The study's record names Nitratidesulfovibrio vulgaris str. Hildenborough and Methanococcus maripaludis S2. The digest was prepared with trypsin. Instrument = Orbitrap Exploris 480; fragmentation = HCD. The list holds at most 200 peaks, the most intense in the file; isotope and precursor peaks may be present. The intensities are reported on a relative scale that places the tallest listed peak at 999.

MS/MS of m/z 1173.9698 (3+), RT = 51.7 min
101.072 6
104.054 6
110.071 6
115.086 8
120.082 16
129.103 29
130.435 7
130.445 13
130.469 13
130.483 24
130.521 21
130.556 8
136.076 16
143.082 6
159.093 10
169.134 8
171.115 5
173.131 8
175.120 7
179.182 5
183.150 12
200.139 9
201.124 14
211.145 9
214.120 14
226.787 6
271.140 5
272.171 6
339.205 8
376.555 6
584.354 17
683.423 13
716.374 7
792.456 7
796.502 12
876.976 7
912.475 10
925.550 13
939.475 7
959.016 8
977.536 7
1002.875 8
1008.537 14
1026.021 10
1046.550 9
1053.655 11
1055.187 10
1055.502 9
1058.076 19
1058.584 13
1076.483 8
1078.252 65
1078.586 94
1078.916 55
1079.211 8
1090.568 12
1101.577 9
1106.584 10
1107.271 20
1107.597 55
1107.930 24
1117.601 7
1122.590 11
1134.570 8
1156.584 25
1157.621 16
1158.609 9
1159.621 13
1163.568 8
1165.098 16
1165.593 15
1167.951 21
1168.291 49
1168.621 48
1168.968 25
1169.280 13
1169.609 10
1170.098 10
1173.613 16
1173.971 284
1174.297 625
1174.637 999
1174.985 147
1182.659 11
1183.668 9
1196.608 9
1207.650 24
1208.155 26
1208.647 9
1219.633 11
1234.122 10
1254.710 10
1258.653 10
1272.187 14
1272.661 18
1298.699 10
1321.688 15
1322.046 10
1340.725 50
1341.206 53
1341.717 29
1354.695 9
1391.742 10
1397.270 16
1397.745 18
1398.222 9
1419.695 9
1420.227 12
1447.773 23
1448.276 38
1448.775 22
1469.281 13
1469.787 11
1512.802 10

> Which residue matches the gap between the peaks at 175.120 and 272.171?
Delta = 97.051; match: proline (P) (residue mass 97.053).

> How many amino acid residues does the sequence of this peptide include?
Residue count: 32.

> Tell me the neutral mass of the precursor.
That works out to 3518.888 Da: (m/z − 1.00728) × 3.

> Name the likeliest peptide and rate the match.
SLSPLQTIHEGLEAKFGELESAEKELVAQLPR
ID confidence: near certain, 99%
Next best: none

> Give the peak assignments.
101.072: immonium Q, 110.071: immonium H, 120.082: immonium F, 173.131: a2, 175.120: y1, 201.124: b2, 272.171: y2, 339.205: internal PLQ, 584.354: y5, 683.423: y6, 796.502: y7, 925.550: y8, 977.536: b9, 1053.655: y9, 1058.076: y19 2+, 1058.584: y19 2+ 13C, 1078.252: y29 3+, 1078.586: a10, 1090.568: b20 2+, 1106.584: b10, 1122.590: y20 2+, 1167.951: p-H2O 3+, 1168.291: p-H2O 3+ 13C, 1168.621: p-H2O 3+ 13C2, 1173.971: p 3+, 1174.297: p 3+ 13C, 1174.637: p 3+ 13C2, 1207.650: y22 2+, 1208.155: y22 2+ 13C, 1208.647: y22 2+ 13C2, 1234.122: b23 2+, 1272.187: y23 2+, 1340.725: y24 2+, 1397.270: y25 2+, 1447.773: y26 2+, 1448.276: y26 2+ 13C, 1448.775: y26 2+ 13C2